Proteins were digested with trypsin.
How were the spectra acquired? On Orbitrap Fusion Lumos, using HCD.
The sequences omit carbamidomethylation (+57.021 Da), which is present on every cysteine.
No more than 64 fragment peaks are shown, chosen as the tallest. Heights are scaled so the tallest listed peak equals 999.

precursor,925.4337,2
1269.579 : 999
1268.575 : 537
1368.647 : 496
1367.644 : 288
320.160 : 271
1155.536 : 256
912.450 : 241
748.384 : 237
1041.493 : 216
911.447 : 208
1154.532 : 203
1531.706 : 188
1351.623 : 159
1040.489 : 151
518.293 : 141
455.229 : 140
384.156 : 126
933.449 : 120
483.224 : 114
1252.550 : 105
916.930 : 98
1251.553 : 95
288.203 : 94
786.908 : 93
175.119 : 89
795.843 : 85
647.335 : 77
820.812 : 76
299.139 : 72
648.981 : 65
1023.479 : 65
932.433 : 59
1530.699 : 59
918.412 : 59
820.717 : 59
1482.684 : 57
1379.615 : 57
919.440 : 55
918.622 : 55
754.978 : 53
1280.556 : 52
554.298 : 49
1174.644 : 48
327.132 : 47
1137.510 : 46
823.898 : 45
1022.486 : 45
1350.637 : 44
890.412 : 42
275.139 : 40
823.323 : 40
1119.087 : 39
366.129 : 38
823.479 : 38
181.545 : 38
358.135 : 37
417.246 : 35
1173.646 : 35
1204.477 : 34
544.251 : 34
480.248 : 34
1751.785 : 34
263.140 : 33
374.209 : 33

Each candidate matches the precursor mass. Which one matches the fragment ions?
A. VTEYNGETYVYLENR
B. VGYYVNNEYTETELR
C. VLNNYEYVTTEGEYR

Result: B, VGYYVNNEYTETELR. How many b and y ions match? 1 for A, 14 for B and 1 for C.

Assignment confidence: very strong, 99%
Labelled peaks:
175.12,y1
288.20,y2
417.25,y3
518.29,y4
647.34,y5
748.38,y6
911.45,y7
1040.49,y8
1154.53,y9
1268.58,y10
1367.64,y11
1530.70,y12
320.16,b3
483.22,b4
1022.49,y8-H2O
1137.51,y9-NH3
1251.55,y10-NH3
455.23,a4
358.14,internal NNE
384.16,internal GYY
912.45,y7 13C
1155.54,y9 13C
1252.55,y10-NH3 13C